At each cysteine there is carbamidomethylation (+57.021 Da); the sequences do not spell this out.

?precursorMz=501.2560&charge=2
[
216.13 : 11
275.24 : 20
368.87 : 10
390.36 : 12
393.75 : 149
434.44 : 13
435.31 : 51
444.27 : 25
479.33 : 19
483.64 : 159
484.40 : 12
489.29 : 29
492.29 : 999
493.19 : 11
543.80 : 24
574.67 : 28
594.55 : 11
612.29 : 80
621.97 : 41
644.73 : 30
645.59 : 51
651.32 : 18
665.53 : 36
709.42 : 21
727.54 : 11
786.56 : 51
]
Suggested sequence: GGTPWLDQK (95%)
Monoisotopic mass: 1000.4978 Da
Mass error: -0.3 ppm
Share of listed intensity explained: 73%
Bonds covered: 4 of 8
Taxon: Staphylococcus aureus
Order not shown by the fragments: P4-L6, Q8-K9
Fragment ions:
y2+ +QK	275.24
y6+	786.56
y6++	393.75
y7++ +T	444.27
b6+	612.29
y7-H2O++	435.31
b7-H2O+	709.42
precursor-H2O++	492.29

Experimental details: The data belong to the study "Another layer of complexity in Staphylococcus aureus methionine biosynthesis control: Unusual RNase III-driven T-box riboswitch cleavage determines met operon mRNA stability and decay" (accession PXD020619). The sample derives from Staphylococcus aureus subsp. aureus str. Newman. Digested with trypsin. Fragmentation was carried out by CID. The fragment scans are low resolution (about ±0.5 m/z).